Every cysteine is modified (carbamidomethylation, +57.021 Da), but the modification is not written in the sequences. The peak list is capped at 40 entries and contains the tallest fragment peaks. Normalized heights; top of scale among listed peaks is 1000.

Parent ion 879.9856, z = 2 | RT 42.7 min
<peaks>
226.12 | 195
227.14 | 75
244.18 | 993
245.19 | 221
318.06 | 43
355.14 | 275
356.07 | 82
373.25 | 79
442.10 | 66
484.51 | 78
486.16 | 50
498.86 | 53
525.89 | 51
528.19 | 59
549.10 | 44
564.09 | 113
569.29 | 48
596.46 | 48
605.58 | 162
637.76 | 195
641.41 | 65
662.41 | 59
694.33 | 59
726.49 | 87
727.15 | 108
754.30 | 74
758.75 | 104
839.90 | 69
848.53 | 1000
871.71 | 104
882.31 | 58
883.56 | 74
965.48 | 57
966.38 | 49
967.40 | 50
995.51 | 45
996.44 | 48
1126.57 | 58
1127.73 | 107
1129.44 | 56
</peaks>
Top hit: KRNEILQLMM(ox)IEPK, likely; KRNEILQLM(ox)MIEPK, unlikely
Organism: Bacillus subtilis
Identified fragments (top candidate): y2-H2O 226.12, y2 244.18, y3-H2O 355.14, y3-H2O M+1 356.07, y3 373.25, y4 486.16, b4 528.19, b9 2+ 564.09, b5 641.41, a6 726.49, b12 2+ 758.75, b8 995.51, b9 1126.57

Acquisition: Source species: Bacillus subtilis subsp. subtilis NCIB 3610 = ATCC 6051 = DSM 10. Recorded for this sample: strain: NCIB 3610; material: pellicle biofilm cells; time: 28 h. Peptides were produced with trypsin as the protease. These are HCD spectra. Expect fragment mass errors of up to 0.5 m/z.